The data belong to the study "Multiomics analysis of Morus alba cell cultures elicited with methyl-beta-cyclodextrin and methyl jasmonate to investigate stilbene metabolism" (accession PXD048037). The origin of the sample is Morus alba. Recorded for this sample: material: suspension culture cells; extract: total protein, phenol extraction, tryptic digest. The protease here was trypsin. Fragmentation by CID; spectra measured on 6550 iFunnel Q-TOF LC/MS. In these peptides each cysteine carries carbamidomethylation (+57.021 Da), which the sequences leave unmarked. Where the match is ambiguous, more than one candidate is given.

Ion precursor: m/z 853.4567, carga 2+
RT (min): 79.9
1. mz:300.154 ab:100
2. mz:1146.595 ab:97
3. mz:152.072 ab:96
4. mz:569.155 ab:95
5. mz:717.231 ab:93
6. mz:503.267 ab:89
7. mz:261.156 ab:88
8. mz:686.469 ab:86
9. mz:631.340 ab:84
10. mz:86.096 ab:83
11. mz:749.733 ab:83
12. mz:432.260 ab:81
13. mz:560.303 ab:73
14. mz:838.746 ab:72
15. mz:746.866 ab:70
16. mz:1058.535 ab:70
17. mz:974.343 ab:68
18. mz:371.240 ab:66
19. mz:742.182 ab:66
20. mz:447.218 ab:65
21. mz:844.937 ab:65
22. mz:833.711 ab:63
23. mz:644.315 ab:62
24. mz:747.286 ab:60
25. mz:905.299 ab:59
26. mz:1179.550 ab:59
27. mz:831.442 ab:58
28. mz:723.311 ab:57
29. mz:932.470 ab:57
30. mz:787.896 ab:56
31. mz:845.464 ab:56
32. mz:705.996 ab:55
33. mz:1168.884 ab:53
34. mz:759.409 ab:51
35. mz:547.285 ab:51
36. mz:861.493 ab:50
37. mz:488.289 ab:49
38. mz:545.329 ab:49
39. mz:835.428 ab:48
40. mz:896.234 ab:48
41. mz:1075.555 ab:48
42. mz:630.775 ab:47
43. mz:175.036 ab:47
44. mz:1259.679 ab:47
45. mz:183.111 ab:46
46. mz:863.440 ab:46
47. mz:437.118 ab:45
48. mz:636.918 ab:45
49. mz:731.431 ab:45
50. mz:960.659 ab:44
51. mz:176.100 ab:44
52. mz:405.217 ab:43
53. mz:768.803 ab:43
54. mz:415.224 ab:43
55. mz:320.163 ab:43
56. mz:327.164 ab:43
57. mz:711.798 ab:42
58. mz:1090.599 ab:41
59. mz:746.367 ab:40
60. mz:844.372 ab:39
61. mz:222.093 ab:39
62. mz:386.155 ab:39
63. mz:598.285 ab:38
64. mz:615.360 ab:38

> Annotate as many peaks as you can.
L/I immonium (86.096), y_2 (261.156), b_3 (300.154), y_3-NH3 (415.224), y_3 (432.260), b_4 (447.218), y_4 (545.329), b_5 (560.303), b_6 (631.340), b_7 (746.367), precursor-NH3^2 (844.937), y_7 (861.493), b_9 (932.470), y_9-NH3 (1058.535), y_9 (1075.555), y_10 (1146.595), y_11 (1259.679)

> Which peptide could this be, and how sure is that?
GELFLADVSTQLK[Carbamyl]NK
ID confidence: 85%